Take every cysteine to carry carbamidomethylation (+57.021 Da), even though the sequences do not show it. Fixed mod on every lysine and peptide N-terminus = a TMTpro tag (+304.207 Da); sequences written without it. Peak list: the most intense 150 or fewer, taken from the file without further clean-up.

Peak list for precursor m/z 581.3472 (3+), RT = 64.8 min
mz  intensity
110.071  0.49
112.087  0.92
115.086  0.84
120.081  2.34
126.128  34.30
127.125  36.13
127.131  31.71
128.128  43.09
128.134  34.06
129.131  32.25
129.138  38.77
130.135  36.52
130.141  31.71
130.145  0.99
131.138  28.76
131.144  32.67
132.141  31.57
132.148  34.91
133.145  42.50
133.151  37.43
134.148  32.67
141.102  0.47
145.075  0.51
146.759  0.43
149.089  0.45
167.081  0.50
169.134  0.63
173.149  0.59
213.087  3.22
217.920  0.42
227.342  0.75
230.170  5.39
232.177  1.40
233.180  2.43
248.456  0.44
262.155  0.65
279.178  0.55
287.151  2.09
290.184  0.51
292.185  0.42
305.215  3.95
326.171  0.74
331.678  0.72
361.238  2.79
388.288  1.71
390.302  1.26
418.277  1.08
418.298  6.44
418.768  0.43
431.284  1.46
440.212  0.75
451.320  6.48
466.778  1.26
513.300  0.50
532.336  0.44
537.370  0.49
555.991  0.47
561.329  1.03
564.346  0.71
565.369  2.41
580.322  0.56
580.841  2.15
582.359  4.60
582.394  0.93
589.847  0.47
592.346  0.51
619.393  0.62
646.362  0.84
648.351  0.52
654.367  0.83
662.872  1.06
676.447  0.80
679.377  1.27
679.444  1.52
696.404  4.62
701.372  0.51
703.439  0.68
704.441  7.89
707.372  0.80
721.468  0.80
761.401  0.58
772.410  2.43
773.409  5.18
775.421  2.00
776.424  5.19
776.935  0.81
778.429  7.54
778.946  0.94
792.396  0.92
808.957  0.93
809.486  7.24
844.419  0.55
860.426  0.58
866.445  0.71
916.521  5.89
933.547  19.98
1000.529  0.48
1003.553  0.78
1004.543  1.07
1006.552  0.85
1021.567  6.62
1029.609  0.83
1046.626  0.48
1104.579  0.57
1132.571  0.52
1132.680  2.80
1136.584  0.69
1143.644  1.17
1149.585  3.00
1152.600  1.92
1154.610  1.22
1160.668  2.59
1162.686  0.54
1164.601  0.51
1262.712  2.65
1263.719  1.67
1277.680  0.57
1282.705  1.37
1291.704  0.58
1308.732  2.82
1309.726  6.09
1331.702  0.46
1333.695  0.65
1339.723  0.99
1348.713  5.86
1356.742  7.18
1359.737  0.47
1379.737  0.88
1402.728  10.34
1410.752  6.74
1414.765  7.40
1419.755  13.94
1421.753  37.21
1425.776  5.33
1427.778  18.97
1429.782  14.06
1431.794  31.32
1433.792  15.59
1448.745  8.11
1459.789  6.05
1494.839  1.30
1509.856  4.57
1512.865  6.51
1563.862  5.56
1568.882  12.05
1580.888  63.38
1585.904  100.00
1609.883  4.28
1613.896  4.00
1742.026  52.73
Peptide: LFRPDLNMK
P(correct): 90%
Modified residues: only the fixed ones | Elemental formula: C67[13C]14H134N16[15N]4O19S | Share of listed intensity explained: 59% | Backbone bonds with an ion: 7 of 8 | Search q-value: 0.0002 | Neutral mass: 1741.020 Da | Order not shown by the fragments: P4-D5
Fragment matches: [(451.320, "y1"), (696.404, "y3"), (809.486, "y4"), (1021.567, "y6"), (662.872, "y8^2"), (418.298, "b1"), (565.369, "b2"), (721.468, "b3"), (361.238, "b3^2"), (933.547, "b5"), (1046.626, "b6"), (1160.668, "b7"), (1291.704, "b8"), (646.362, "b8^2"), (564.346, "y2-H2O"), (679.377, "y3-NH3"), (1003.553, "y6-H2O"), (1004.543, "y6-NH3"), (704.441, "b3-NH3"), (916.521, "b5-NH3"), (1029.609, "b6-NH3"), (1143.644, "b7-NH3"), (390.302, "a1"), (537.370, "a2"), (1132.680, "a7"), (1263.719, "a8"), (1742.026, "precursor"), (112.087, "Imm-R-NH3"), (120.081, "Imm-F"), (305.215, "whole tag"), (126.128, "tag reporter"), (127.125, "tag reporter"), (127.131, "tag reporter"), (128.128, "tag reporter"), (128.134, "tag reporter"), (129.131, "tag reporter"), (129.138, "tag reporter"), (130.135, "tag reporter"), (130.141, "tag reporter"), (130.145, "tag reporter"), (131.138, "tag reporter"), (131.144, "tag reporter"), (132.141, "tag reporter"), (132.148, "tag reporter"), (133.145, "tag reporter"), (133.151, "tag reporter"), (134.148, "tag reporter")]

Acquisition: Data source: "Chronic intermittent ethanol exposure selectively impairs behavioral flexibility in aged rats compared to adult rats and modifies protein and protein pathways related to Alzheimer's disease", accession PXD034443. This one is from Rattus norvegicus. Sample details: material: hippocampus; time: young adult (8 weeks old at start); tmt mix: ethanol gavage and water gavage rats; fraction: 22. Enzyme used for proteolysis: trypsin. Mass spectrometer used: Q Exactive HF.